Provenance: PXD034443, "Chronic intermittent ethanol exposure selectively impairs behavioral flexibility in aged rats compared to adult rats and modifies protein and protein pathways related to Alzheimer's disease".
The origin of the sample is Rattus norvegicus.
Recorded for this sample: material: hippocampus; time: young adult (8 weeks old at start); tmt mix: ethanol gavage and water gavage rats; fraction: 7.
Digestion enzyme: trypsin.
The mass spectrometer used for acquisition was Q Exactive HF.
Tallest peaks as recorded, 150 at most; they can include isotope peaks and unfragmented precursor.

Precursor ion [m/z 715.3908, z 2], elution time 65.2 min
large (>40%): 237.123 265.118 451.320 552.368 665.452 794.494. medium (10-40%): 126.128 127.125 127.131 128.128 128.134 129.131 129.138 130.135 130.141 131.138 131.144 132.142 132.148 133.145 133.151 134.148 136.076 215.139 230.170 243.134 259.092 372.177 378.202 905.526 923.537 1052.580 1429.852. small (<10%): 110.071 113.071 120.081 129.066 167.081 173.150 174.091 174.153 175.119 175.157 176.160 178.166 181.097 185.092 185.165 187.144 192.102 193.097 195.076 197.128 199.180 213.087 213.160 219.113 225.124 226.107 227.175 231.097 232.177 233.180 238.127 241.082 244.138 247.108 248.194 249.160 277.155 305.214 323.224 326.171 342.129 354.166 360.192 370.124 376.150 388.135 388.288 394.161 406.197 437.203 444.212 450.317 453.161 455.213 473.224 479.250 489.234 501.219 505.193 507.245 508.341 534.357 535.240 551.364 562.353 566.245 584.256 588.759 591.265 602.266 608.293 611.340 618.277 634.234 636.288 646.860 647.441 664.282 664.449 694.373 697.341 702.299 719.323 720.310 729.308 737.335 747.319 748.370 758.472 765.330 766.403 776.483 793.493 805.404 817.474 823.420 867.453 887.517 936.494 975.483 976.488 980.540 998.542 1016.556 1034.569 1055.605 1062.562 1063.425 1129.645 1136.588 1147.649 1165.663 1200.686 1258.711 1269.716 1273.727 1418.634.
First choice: TYLEEELTK[TMTpro] 99%
Modified residues: a TMTpro tag on K9 | Molecular formula: C58[13C]7H105N11[15N]2O22 | Calculated monoisotopic mass: 1428.7673 Da | Mass error: -0.2 ppm | Intensity explained: 88% | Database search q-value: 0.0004 | Measured neutral mass: 1428.767 Da | Order not shown by the fragments: T1-Y2
Peak assignments: reporter 126.128; reporter 127.125; reporter 127.131; reporter 128.128; reporter 128.134; reporter 129.131; reporter 129.138; reporter 130.135; reporter 130.141; reporter 131.138; reporter 131.144; reporter 132.142; reporter 132.148; reporter 133.145; reporter 133.151; reporter 134.148; immonium Y 136.076; internal-LT-CO 187.144; internal-LT-H2O 197.128; internal-LT 215.139; internal-LE-H2O 225.124; internal-EE-CO 231.097; a2 237.123; a2 isotope 238.127; internal-EE-H2O 241.082; internal-LE 243.134; internal-LE isotope 244.138; b2-H2O 247.108; internal-YL-CO 249.160; internal-EE 259.092; b2 265.118; internal-YL 277.155; tag ion 305.214; internal-LEE-H2O 354.166; b3-H2O 360.192; internal-EEE-H2O 370.124; internal-LEE 372.177; b3 378.202; internal-EEE 388.135; internal-YLE 406.197; y1 451.320; internal-EELT 473.224; a4 479.250; b4-H2O 489.234; internal-LEEE 501.219; b4 507.245; y2-H2O 534.357; internal-YLEE 535.240; y2 552.368; a5 608.293; b5-H2O 618.277; b5 636.288; y3-H2O 647.441; y3 665.452; a6 737.335; b6-H2O 747.319; b6 765.330; y4-H2O 776.483; y4 794.494; y5-H2O 905.526; y5 923.537; y6-H2O 1034.569; y6 1052.580; y7-H2O 1147.649; y7 1165.663